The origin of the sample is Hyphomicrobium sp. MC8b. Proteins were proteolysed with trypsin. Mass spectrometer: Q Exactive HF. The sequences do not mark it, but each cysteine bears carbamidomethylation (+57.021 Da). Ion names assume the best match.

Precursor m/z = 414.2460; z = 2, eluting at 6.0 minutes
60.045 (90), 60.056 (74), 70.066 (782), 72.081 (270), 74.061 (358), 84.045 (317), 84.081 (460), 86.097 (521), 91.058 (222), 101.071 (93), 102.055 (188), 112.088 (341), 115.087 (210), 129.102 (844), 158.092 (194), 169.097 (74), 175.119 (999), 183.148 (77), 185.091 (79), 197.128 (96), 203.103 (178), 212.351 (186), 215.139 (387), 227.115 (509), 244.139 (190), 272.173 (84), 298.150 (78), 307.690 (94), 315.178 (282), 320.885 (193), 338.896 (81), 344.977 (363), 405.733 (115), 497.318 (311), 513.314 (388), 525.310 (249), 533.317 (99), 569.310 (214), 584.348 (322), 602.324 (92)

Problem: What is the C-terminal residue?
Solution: Arginine (R).

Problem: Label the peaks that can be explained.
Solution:
mz,ion
175.119,y1 +R
513.314,y4 +PIQ
584.348,y5 +A
244.139,b2 +SR
315.178,b3 +A
525.310,b5 +PI
158.092,y1-NH3
227.115,b2-NH3
298.150,b3-NH3
60.045,a1
497.318,a5
405.733,prec-NH3^2
169.097,AP internal
70.066,imm. P
84.045,imm. Q-NH3
86.097,imm. L/I
101.071,imm. Q
112.088,imm. R-NH3

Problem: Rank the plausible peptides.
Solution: SRAPIQR [0.95]